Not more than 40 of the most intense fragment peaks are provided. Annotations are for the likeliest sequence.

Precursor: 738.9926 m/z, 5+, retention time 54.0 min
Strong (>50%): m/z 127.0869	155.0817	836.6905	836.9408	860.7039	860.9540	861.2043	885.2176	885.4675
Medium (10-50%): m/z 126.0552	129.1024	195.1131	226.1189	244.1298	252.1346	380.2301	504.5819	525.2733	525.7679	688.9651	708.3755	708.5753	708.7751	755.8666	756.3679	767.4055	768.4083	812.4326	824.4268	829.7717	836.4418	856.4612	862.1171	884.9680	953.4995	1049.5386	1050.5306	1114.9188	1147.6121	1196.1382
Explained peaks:
mz,ion
767.4055,y8+
824.4268,y9+
1050.5306,y11+
525.7679,y11++
812.4326,y17++
953.4995,y20++
829.7717,y26+++
862.1171,y27+++
1114.9188,y35+++
155.0817,b2+
252.1346,b3+
129.1024,y1-H2O+
884.9680,b19-NH3++
127.0869,a2+
380.2301,int PPGK
885.4675,b19-NH3++ isotope
Interpretation: GPPPPPGKPQGPPPQGGNKPQGPPPPGKPQ(+0.98)GPPPQGGSK
Chance of being right: 0.50
Also possible: GPPPPPGKPQGPPPQGGNKPQ(+0.98)GPPPPGKPQGPPPQGGSK (confidence 0.20); GPPPPPGKPQGPPPQGGNKPQGPPPPGKPQGPPPQGGSK at M+1 (confidence 0.15)
Protein match: Basic salivary proline-rich protein 2 (PRB2, P02812)
Measured neutral mass: 3689.927 Da

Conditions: Species sampled: Homo sapiens. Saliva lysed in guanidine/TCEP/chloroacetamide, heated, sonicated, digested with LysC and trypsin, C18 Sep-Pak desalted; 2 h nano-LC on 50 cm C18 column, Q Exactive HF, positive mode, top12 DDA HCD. The sample: material: stimulated saliva; extract: LysC and trypsin digest; method: nano-LC C18 reversed phase, Q Exactive HF, top12 DDA HCD. Fragmentation mode: HCD.